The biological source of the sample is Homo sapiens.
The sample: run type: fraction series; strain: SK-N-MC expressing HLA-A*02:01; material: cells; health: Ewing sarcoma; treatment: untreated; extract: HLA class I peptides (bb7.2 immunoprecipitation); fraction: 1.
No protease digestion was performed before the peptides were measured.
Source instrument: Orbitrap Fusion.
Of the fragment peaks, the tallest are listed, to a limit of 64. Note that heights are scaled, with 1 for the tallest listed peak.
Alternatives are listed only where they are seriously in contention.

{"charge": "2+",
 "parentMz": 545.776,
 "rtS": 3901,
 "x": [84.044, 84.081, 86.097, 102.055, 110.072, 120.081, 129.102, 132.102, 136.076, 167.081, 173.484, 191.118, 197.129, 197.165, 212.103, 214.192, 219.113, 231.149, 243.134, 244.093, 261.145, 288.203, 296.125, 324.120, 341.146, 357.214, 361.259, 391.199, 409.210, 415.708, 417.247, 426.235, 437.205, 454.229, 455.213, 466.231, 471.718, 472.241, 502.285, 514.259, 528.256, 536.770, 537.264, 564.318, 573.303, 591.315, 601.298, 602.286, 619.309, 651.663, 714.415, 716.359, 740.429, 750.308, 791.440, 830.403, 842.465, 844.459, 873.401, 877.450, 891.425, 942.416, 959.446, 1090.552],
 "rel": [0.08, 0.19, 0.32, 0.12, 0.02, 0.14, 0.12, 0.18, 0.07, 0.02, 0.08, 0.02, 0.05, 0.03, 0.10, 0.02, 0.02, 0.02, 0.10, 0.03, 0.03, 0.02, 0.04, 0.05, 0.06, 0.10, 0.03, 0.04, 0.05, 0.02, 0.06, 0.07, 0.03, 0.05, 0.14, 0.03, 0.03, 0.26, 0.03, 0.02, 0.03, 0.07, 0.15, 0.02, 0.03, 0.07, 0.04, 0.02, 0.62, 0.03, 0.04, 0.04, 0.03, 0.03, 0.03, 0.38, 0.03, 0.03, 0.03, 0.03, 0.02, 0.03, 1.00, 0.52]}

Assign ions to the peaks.
  84.044 E-H2O immonium
  84.081 K-NH3 immonium
  86.097 L/I immonium
  102.055 E immonium
  120.081 F immonium
  132.102 y1
  212.103 int(PN)
  214.192 a2
  243.134 y2-H2O
  244.093 int(NE)
  261.145 y2
  341.146 int(PNE)
  357.214 b3
  415.708 b7^2
  454.229 b4-H2O
  455.213 b4-NH3
  471.718 b8-NH3^2
  472.241 b4
  536.770 parent-H2O^2
  537.264 parent-NH3^2
  591.315 a5
  601.298 b5-H2O
  602.286 b5-NH3
  619.309 b5
  716.359 b6
  830.403 b7
  942.416 b8-NH3
  959.446 b8

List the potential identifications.
KIDDFPNEL (confidence 99%)

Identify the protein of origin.
Lymphoid-specific helicase (HELLS, Q9NRZ9), residues 520 to 528.